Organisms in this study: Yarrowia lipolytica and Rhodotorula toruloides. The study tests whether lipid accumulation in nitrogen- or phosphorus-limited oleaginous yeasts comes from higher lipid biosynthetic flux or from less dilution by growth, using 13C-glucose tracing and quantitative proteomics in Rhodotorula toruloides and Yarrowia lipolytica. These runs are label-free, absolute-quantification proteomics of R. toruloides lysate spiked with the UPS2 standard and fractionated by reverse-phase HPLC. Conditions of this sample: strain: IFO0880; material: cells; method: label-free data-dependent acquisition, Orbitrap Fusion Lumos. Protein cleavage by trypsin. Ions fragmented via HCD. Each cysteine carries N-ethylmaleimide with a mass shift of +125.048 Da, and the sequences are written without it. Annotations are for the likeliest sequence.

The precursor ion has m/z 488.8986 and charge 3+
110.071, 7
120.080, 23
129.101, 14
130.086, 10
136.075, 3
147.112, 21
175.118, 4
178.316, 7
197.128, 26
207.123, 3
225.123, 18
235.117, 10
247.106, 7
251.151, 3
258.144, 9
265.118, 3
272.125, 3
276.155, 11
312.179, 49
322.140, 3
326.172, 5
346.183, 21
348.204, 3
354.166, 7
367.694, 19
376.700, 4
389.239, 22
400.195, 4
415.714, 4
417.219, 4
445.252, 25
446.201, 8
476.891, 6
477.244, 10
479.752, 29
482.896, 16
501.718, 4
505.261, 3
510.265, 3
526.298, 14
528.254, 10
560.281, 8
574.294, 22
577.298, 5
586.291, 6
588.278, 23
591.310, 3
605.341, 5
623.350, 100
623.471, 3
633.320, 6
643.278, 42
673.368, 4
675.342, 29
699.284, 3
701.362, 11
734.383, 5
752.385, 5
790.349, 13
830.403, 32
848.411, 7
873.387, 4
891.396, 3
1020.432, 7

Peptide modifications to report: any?
No, there is none to report.

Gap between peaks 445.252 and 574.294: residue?
A residue mass of 129.043, that of glutamate (E), matches the observed gap of 129.042.

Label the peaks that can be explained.
175.12 → y(1)
346.18 → y(3)
445.25 → y(4)
574.29 → y(5)
675.34 → y(6)
400.20 → b(4)
528.25 → b(5)
643.28 → b(6)
322.14 → b(6)^2+
790.35 → b(7)
891.40 → b(8)
446.20 → b(8)^2+
1020.43 → b(9)
873.39 → b(8)-18
501.72 → b(9)-18^2+
482.90 → precursor-18^3+
120.08 → immonium F

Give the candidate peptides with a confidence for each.
RGEGQDFTEVGNR [99%]

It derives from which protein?
Transcription factor (Rt10032_c05g2374, A0A511KDB2, Rhodotorula toruloides), residues 597 to 609 (shared; other genes: 2).

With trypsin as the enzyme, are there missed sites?
The count is 1, after R1.

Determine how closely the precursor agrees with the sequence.
The calculated m/z comes out at 488.8990, for an error of -0.9 ppm.